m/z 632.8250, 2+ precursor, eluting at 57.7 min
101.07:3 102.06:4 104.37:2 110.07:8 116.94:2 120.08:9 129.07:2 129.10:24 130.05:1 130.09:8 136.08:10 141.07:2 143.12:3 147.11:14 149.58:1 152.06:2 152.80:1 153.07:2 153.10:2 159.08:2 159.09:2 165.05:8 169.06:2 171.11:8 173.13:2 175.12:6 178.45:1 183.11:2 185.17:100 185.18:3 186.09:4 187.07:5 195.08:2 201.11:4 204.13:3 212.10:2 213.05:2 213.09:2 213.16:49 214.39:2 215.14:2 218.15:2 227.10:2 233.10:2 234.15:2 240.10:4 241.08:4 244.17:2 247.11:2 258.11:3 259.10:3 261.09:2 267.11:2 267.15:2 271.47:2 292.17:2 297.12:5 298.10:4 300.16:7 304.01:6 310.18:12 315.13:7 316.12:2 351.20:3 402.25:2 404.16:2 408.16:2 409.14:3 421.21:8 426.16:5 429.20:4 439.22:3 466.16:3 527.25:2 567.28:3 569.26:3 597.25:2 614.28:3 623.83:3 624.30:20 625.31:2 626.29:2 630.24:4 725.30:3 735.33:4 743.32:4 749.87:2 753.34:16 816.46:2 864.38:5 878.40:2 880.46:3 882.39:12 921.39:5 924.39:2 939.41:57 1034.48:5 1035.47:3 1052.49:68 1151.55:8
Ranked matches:
- IVLGEEGQEYK, probability 99%
Modifications: none
Explained intensity: 76%
Bond coverage: 10 of 10
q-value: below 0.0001
Species: Helicobacter cinaedi
Assignments:
185.17 → a2
1052.49 → y9
939.41 → y8
213.16 → b2
129.10 → y1-H2O
624.30 → y5
753.34 → y6
147.11 → y1
310.18 → y2
882.39 → y7
136.08 → Imm-Y
1151.55 → y10
130.09 → y1-NH3
171.11 → int(LG)
421.21 → y3-H2O
315.13 → int(EGQ)
300.16 → int(LGE)
187.07 → int(GE)
297.12 → int(EGQ-H2O)
864.38 → y7-H2O
921.39 → y8-H2O
1034.48 → y9-H2O
240.10 → int(QE-H2O)
241.08 → int(EE-H2O)
102.06 → Imm-E
735.33 → y6-H2O
186.09 → int(GQ)
298.10 → int(GEE-H2O)
429.20 → int(LGEE)
439.22 → y3
101.07 → Imm-Q
567.28 → y4
258.11 → int(QE)
143.12 → int(LG-CO)
1035.47 → y9-NH3
259.10 → int(EE)
623.83 → parent-H2O++
316.12 → int(GEE)
292.17 → y2-H2O
169.06 → int(GE-H2O)
159.08 → int(GE-CO)

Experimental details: The sample under study is from Helicobacter cinaedi CCUG 18818 = ATCC BAA-847. Bacterial cells lysed in SDS/urea, reduced with DTT, alkylated with iodoacetamide, trypsin digested, StageTip desalted; nanoLC on 50 cm C18 column, Q Exactive HF-X DDA top-15 HCD; Mascot and X! Tandem search. Recorded for this sample: strain: ATCC BAA-847. Proteins were digested with trypsin.